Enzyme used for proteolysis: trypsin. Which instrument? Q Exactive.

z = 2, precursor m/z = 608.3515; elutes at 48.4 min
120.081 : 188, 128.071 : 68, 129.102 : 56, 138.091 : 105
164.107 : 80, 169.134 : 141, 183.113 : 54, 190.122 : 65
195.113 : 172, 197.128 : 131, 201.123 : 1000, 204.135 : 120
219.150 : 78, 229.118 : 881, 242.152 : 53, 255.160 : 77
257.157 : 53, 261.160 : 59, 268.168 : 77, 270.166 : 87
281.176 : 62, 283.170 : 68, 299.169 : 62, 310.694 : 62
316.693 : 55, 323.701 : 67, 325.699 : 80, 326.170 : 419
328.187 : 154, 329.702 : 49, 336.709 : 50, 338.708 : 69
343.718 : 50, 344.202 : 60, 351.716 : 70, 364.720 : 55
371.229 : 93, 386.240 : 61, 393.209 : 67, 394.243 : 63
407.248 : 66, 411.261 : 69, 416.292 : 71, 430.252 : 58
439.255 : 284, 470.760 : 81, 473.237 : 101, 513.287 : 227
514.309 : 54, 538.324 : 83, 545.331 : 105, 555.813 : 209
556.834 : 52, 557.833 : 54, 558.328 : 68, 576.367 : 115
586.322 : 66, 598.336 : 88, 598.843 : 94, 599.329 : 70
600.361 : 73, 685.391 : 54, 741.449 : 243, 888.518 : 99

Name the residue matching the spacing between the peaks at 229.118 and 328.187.
Subtraction gives 99.069, which matches the residue mass of valine (V) (99.068).

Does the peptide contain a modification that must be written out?
No.

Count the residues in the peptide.
Number of residues: 11.

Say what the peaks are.
201.123,a2
229.118,b2
326.170,int. PVE
439.255,int. PVEI
741.449,y7
120.081,F immonium
328.187,b3
204.135,y2
545.331,y5
473.237,int. FPVE
888.518,y8
371.229,y7^2
538.324,int. PVEIV
129.102,y1-H2O

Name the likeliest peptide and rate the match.
DLVFPVEIVGK (prob. 0.99)

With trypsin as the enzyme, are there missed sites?
No missed sites.

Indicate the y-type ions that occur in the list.
y2, y5, y7 and y8.

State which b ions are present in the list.
b2 and b3.

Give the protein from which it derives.
40S ribosomal protein S7 (AA0117_g4813, A0A177DCQ1, Alternaria alternata), residues 138 to 148.